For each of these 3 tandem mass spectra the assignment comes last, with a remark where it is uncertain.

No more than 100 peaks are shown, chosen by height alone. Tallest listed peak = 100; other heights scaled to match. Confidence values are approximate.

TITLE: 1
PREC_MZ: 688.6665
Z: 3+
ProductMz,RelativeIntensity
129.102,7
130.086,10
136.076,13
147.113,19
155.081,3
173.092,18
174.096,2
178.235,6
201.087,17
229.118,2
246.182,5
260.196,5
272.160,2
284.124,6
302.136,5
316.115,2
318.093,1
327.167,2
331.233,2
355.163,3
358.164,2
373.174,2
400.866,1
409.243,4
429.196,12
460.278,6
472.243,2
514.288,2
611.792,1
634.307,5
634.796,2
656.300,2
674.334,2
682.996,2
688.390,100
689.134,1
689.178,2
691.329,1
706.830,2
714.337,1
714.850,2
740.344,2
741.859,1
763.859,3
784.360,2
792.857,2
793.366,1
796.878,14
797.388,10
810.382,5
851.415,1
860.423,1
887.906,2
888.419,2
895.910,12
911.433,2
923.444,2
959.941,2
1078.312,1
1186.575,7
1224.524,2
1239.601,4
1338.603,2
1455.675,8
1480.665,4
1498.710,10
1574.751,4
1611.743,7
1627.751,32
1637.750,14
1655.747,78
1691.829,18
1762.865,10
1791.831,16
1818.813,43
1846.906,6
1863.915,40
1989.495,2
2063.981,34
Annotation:
y1 +K	147.113
y2 +V	246.182
y3 +Y	409.243
y10	1224.524
y13^2+ +VGV	740.344
y14^2+ +L	796.878
y15 +V	1691.829
y16 +A	1762.865
y17 +T	1863.915
b2 +AE	201.087
b3 +T	302.136
b4 +A	373.174
b5 +V	472.243
b16	1655.747
b17 +Y	1818.813
y1-H2O	129.102
y1-NH3	130.086
y14-H2O	1574.751
y17-NH3	1846.906
y17-H2O^2+	923.444
b3-H2O	284.124
b4-H2O	355.163
b16-H2O	1637.750
a2	173.092
a16	1627.751
p-NH3^3+	682.996
p	2063.981
int. TAV	272.160
Y immonium	136.076
a2 isotope	174.096
Possible identities:
* AETAVLVGVPYEASTEYVK plus a calcium ion in place of two protons (+37.947 Da), site not determined	high, 90%

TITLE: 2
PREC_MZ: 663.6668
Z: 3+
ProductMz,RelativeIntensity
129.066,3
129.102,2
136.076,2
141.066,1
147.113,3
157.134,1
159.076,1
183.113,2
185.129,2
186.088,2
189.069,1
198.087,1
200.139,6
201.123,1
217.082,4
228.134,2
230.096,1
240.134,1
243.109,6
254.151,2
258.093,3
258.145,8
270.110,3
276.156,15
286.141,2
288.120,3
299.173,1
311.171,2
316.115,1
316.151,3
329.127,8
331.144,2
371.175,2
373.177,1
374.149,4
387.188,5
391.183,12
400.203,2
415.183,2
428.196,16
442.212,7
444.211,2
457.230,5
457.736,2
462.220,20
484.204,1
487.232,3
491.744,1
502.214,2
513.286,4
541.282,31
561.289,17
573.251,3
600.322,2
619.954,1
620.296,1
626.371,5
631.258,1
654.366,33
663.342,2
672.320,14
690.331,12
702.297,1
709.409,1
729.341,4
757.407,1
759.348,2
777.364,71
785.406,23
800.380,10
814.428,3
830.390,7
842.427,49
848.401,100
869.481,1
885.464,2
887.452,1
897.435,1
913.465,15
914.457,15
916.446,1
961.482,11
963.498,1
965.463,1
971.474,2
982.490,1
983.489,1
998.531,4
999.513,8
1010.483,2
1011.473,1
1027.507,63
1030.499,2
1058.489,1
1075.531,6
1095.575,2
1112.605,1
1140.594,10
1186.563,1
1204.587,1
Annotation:
y1 +K	147.113
y2 +E	276.156
y3 +D	391.183
y4 +A	462.220
y5 +V	561.289
y6 +E	690.331
y7 +S	777.364
y8 +A	848.401
y9 +I	961.482
y10 +N	1075.531
b3 +IPC(cam)	371.175
b4 +A	442.212
b5 +V	541.282
b6 +L	654.366
b7 +M	785.406
b8 +G	842.427
b9 +A	913.465
b10 +N	1027.507
b11 +I	1140.594
y1-H2O	129.102
y2-H2O	258.145
y4-H2O	444.211
y6-H2O	672.320
y7-H2O	759.348
y8-H2O	830.390
y12-NH3	1186.563
b10-NH3	1010.483
a5	513.286
a6	626.371
a7	757.407
a8	814.428
a9	885.464
a10	999.513
int. GA	129.066
int. AS-H2O	141.066
int. IA-CO	157.134
int. AS	159.076
int. IA	185.129
int. AN	186.088
int. MG	189.069
int. NI-CO	200.139
int. SE	217.082
int. NI	228.134
int. PC(cam)-CO	230.096
int. GAN	243.109
int. PC(cam)	258.093
int. ASE-H2O	270.110
int. VAD	286.141
int. ASE	288.120
int. ANI	299.173
int. ADE	316.115
int. SEV	316.151
int. PC(cam)A	329.127
int. C(cam)AV	331.144
int. MGAN	374.149
int. ASEV	387.188
int. EVAD	415.183
int. PC(cam)AV	428.196
Possible identities:
* IPC(cam)AVLMGANIASEVADEK via the M+1 peak	very high, 99%

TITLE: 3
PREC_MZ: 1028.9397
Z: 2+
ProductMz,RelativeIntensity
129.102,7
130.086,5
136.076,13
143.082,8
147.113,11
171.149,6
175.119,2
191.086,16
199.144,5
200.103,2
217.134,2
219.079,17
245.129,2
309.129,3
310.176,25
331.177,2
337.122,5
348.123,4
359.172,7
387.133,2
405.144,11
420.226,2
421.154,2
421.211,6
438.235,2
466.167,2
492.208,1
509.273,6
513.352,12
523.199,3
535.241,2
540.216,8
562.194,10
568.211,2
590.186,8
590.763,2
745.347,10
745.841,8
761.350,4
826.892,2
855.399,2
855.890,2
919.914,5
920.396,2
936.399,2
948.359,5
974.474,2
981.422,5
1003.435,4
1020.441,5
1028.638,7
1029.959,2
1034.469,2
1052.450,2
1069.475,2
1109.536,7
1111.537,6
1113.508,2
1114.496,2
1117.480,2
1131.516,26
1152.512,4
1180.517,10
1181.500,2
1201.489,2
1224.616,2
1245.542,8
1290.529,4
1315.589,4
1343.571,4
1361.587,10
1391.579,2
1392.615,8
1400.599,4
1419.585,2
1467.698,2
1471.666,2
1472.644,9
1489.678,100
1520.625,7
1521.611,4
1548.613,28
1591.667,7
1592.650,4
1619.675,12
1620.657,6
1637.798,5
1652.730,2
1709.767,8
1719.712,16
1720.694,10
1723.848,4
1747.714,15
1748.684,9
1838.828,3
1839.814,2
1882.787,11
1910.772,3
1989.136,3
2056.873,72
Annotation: none made
Possible identities: no confident match

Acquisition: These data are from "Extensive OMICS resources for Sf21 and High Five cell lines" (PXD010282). Species listed for the study: Spodoptera frugiperda and Trichoplusia ni. Proteolytic enzyme: trypsin. Fragment m/z values are singly charged equivalents where a charge could be assigned, and as recorded otherwise.